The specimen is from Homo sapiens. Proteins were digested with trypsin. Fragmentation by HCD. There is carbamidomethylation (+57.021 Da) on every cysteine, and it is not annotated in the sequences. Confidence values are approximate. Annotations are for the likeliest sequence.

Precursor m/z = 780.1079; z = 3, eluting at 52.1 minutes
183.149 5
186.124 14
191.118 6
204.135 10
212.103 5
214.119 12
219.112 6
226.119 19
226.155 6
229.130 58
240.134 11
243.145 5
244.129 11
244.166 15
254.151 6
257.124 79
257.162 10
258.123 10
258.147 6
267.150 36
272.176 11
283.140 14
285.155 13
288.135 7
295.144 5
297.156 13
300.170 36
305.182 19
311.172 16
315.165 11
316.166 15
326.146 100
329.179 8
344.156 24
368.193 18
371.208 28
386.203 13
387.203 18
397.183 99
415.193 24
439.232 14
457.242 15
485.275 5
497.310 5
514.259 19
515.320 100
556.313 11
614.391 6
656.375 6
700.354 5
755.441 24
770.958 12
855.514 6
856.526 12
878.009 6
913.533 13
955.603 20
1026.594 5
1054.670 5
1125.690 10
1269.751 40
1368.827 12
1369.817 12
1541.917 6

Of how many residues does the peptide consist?
26 amino acid residues.

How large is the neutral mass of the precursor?
(m/z − 1.00728) × 3 = 2337.302 Da.

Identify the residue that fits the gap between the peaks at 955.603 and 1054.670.
The separation is 99.067, consistent with valine (V) at residue mass 99.068.

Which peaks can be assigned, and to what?
186.124 y_2-H2O+, 204.135 y_2+, 214.119 VN internal, 226.119 GVS-H2O internal, 229.130 a_3+, 240.134 VSA-H2O internal, 243.145 NK internal, 244.129 GVS internal, 257.124 b_3+, 258.147 VSA internal, 285.155 VAGG internal, 305.182 y_3+, 315.165 GVSA internal, 326.146 b_4-H2O+, 329.179 SAVA internal, 344.156 b_4+, 397.183 b_5-H2O+, 415.193 b_5+, 497.310 y_5-H2O+, 514.259 b_6+, 515.320 y_5+, 614.391 y_6+, 770.958 y_16++, 856.526 y_8+, 955.603 y_9+, 1054.670 y_10+, 1125.690 y_11+, 1269.751 y_13+, 1368.827 y_14+

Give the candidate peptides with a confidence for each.
(+43.01)-GGVSAVAGGVTAVGSAVVNKVPLTGK
Posterior probability: 99%

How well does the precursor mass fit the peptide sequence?
Taking 780.1078 as the calculated m/z, the error equals +0.1 ppm.

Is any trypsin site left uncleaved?
1 altogether: after K20.